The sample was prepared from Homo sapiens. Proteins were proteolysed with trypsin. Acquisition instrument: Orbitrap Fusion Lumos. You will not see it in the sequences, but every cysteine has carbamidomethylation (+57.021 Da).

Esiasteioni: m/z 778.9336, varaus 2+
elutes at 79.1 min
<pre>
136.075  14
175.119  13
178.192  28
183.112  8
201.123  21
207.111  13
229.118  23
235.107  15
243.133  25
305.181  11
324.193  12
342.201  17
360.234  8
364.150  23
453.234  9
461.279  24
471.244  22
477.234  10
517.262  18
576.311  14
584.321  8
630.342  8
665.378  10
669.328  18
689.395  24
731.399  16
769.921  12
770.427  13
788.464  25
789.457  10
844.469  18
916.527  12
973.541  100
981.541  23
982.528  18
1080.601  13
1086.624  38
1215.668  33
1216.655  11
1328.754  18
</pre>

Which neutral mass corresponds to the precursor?
The expression (m/z − 1.00728) × 2 evaluates to 1555.853 Da.

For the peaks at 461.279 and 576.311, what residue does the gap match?
Difference 115.032, in line with aspartate (D) (residue mass 115.027).

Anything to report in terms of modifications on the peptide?
None.

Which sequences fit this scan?
#1 EVLELGQVLDTGKR	near certain

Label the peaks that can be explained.
175.119 is y1, 360.234 is y3, 461.279 is y4, 576.311 is y5, 689.395 is y6, 788.464 is y7, 916.527 is y8, 973.541 is y9, 1086.624 is y10, 1215.668 is y11, 1328.754 is y12, 229.118 is b2, 342.201 is b3, 471.244 is b4, 584.321 is b5, 324.193 is b3-H2O, 453.234 is b4-H2O, 201.123 is a2, 769.921 is prec-H2O²⁺, 770.427 is prec-NH3²⁺, 243.133 is internal LE